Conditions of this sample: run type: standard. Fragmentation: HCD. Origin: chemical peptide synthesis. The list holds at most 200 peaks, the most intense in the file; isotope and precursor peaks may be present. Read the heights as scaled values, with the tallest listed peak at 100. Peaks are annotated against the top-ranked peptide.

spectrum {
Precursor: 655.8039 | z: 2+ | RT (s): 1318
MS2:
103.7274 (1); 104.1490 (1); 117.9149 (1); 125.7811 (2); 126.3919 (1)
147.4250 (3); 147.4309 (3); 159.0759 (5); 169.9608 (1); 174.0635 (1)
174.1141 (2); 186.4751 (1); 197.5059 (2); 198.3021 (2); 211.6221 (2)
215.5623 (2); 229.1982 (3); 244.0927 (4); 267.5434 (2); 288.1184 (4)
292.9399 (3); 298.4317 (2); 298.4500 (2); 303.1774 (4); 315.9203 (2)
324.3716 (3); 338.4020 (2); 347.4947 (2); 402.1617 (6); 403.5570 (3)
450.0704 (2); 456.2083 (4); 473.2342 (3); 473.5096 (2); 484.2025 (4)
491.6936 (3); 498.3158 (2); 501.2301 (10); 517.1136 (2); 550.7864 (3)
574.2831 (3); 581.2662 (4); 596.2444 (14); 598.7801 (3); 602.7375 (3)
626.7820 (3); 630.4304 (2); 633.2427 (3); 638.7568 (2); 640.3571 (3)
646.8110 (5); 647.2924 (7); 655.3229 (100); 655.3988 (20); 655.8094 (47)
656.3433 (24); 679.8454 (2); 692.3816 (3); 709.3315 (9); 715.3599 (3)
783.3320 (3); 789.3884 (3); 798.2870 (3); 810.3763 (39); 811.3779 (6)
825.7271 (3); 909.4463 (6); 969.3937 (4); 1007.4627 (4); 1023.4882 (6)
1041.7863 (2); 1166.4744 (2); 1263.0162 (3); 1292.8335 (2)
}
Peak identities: b2 (159.0759), internal EN (244.0927), b3 (288.1184), b4 (402.1617), a5 (473.2342), b5-NH3 (484.2025), b5 (501.2301), y5 (596.2444), precursor-NH3++ (647.2924), y6 (709.3315), b7 (715.3599), y7 (810.3763), y7 M+1 (811.3779), y8 (909.4463), y9 (1023.4882)
Likeliest peptide: TGENVTLSC[Carbamidomethyl]SSR
How sure: near certain
Other contenders: n/a
Modified residues: carbamidomethylation on C9 | Molecular formula: C50H87N17O22S | Precursor mass error: +0.0 ppm | Share of listed intensity explained: 28% | Precursor neutral mass: 1309.593 Da | Residues the ladder does not order: T1-G2, S8-R12